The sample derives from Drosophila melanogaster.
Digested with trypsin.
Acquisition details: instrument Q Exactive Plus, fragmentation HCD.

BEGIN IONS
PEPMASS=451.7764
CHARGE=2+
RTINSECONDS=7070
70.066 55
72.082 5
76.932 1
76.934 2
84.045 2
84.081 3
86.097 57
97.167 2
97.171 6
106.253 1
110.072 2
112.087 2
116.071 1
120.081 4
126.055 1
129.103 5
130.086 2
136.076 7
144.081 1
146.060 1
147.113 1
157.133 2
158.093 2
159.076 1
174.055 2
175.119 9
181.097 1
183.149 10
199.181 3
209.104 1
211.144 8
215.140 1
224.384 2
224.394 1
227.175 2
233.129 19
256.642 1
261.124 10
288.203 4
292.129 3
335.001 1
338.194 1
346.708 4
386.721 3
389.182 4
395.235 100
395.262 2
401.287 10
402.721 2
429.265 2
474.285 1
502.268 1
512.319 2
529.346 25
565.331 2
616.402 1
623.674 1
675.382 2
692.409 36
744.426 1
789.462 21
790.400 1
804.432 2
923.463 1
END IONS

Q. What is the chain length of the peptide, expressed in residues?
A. 7 residues.

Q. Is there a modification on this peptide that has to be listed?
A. The answer is no.

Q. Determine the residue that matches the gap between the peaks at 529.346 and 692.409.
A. Subtraction gives 163.063, which matches the residue mass of tyrosine (Y) (163.063).

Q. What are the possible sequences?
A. LPYQILR, probability 99%

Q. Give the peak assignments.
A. [(395.235, "y6++"), (86.097, "imm L/I"), (70.066, "imm P"), (692.409, "y5+"), (529.346, "y4+"), (789.462, "y6+"), (233.129, "internal PY-CO"), (261.124, "internal PY"), (183.149, "a2+"), (401.287, "y3+"), (175.119, "y1+"), (211.144, "b2+"), (136.076, "imm Y"), (288.203, "y2+"), (389.182, "internal PYQ"), (346.708, "y5++"), (292.129, "internal YQ"), (386.721, "y6-NH3++"), (199.181, "internal IL-CO"), (158.093, "y1-NH3+"), (512.319, "y4-NH3+"), (675.382, "y5-NH3+"), (112.087, "imm R-NH3"), (84.045, "imm Q-NH3"), (227.175, "internal IL"), (502.268, "b4+"), (338.194, "y5-NH3++")]

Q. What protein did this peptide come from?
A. Protein purity of essence (poe, Q9VLT5), residues 3319 to 3325.

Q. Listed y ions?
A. y1, y2, y3, y4, y5 and y6.